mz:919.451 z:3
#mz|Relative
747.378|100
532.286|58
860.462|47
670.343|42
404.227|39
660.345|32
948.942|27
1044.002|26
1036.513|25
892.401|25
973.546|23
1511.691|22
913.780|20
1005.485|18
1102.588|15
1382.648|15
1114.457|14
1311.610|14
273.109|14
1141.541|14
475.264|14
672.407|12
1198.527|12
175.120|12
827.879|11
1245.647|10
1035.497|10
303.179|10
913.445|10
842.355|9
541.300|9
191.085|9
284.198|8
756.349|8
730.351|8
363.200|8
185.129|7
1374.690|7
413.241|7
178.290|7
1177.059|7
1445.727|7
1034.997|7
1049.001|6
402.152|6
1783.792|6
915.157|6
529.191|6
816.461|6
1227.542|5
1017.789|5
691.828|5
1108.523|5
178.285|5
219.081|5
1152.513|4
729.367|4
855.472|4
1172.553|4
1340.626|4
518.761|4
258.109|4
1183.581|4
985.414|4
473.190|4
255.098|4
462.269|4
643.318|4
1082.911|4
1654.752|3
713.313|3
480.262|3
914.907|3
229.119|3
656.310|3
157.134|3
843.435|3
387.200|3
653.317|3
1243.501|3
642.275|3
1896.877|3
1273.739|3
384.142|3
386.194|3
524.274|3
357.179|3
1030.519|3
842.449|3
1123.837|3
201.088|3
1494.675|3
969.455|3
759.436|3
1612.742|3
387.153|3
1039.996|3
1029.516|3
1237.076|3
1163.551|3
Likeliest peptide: ALVEQEPSDNDLAEE(me)ELLSQGATQR - highly likely
Modified residues: methylation on E15; Backbone bonds with an ion: 20 of 24; From protein: RNA polymerase sigma factor RpoS (rpoS, P13445); Position in protein: 29-53; Organism: Escherichia coli
Labelled peaks: 157.134 = a2 | 175.120 = y1 | 185.129 = b2 | 201.088 = AE internal | 229.119 = VE internal | 255.098 = EE(me)-H2O internal | 258.109 = EQ internal | 273.109 = EE(me) internal | 284.198 = b3 | 303.179 = y2 | 357.179 = VEQ internal | 384.142 = EE(me)E-H2O internal | 386.194 = E(me)EL internal | 387.153 = EQE internal | 387.200 = y3-NH3 | 402.152 = EE(me)E internal | 404.227 = y3 | 413.241 = b4 | 473.190 = AEE(me)E internal | 475.264 = y4 | 524.274 = b5-NH3 | 529.191 = PSDND internal | 532.286 = y5 | 541.300 = b5 | 642.275 = PSDNDL internal | 643.318 = y6-NH3 | 653.317 = b6-NH3 | 660.345 = y6 | 670.343 = b6 | 729.367 = y7-H2O | 730.351 = y7-NH3 | 747.378 = y7 | 842.449 = y8-H2O | 843.435 = y8-NH3 | 860.462 = y8 | 913.445 = precursor-H2O^3+ | 913.780 = precursor-NH3^3+ | 969.455 = b9 | 973.546 = y9 | 1034.997 = y19-H2O^2+ | 1035.497 = y19-NH3^2+ | 1044.002 = y19^2+ | 1102.588 = y10 | 1108.523 = y20^2+ | 1163.551 = y21-H2O^2+ | 1172.553 = y21^2+ | 1198.527 = b11 | 1237.076 = y22^2+ | 1245.647 = y11 | 1311.610 = b12 | 1374.690 = y12 | 1382.648 = b13 | 1445.727 = y13 | 1494.675 = b14-NH3 | 1511.691 = b14 | 1654.752 = b15 | 1783.792 = b16 | 1896.877 = b17

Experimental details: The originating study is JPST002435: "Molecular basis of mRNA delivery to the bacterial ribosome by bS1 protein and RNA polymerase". Derived from Escherichia coli. Sample conditions: fraction: peptide SEC fraction 7. Peptides were produced with trypsin as the protease. Recorded with HCD fragmentation (instrument: Orbitrap Fusion Lumos).